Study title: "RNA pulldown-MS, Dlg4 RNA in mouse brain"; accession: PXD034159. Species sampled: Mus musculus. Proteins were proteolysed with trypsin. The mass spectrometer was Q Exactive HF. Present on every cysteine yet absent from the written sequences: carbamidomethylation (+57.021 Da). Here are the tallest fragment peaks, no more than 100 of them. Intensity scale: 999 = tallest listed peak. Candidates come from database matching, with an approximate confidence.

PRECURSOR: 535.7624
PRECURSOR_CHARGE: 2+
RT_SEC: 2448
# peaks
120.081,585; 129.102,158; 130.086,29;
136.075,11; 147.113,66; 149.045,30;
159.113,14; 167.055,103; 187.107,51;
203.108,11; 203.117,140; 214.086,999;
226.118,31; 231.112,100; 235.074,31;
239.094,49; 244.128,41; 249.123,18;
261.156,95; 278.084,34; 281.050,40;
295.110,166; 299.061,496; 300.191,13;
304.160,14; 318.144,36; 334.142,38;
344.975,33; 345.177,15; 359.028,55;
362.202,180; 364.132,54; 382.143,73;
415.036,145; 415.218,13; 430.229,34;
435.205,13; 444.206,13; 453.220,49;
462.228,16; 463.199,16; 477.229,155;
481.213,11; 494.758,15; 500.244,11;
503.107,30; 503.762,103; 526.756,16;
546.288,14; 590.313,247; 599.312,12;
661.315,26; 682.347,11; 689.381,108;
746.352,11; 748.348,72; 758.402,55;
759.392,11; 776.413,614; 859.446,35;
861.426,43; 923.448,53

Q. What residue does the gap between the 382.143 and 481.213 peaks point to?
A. For a gap of 99.070, the match is valine (V), with residue mass 99.068.

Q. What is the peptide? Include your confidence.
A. FM(+15.99)SVLDTNK
ID confidence: 99%
Lower-ranked matches: none

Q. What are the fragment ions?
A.
120.081 → immonium F
129.102 → y1-H2O
130.086 → y1-NH3
147.113 → y1
159.113 → internal SV-CO
187.107 → internal SV
231.112 → b2-CH4SO
235.074 → internal M(+15.99)S
244.128 → y2-NH3
261.156 → y2
295.110 → b2
300.191 → internal SVL
318.144 → b3-CH4SO
334.142 → internal M(+15.99)SV
345.177 → y3-NH3
362.202 → y3
364.132 → b3-H2O
382.143 → b3
415.218 → internal SVLD
430.229 → y8-CH4SO++
444.206 → internal LDTN
453.220 → y8-H2O++
462.228 → y8++
463.199 → b4-H2O
477.229 → y4
481.213 → b4
503.762 → p-CH4SO++
526.756 → p-H2O++
590.313 → y5
689.381 → y6
758.402 → y7-H2O
759.392 → y7-NH3
776.413 → y7
859.446 → y8-CH4SO
923.448 → y8
Probable second peptide in the scan: NKQEVM(+15.99)ISDLEER (3+, m/z 536.26): y2 304.160, b4 500.244, y4 546.288, b5 599.312, y5 661.315, b6 746.352, y6 748.348, y7 861.426